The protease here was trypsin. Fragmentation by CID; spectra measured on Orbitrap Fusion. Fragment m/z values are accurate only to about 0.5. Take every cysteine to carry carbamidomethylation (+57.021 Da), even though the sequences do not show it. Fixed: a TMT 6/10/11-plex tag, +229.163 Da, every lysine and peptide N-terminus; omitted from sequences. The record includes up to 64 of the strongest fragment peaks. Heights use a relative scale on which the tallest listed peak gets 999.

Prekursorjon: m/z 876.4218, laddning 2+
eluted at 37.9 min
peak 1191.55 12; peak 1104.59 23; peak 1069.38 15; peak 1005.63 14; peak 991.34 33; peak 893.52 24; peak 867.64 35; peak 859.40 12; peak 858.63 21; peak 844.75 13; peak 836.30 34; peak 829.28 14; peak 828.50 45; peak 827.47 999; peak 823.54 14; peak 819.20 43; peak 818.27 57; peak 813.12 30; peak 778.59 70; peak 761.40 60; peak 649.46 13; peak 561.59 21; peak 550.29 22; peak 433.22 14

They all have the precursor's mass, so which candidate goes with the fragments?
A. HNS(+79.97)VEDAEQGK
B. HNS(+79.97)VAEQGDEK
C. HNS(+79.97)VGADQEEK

Option: A; peptide: HNS(+79.97)VEDAEQGK.

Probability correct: 0.99
Fragment annotation: precursor-H3PO4++ 827.47 | b5-H3PO4+ 778.59 | y5+ 761.40 | precursor-H2O++ 867.64 | b6+ 991.34 | b6-H3PO4+ 893.52 | y8+ 1104.59 | b3-H3PO4+ 550.29 | y3+ 561.59 | y2+ 433.22 | b4-H3PO4+ 649.46 | b8+ 1191.55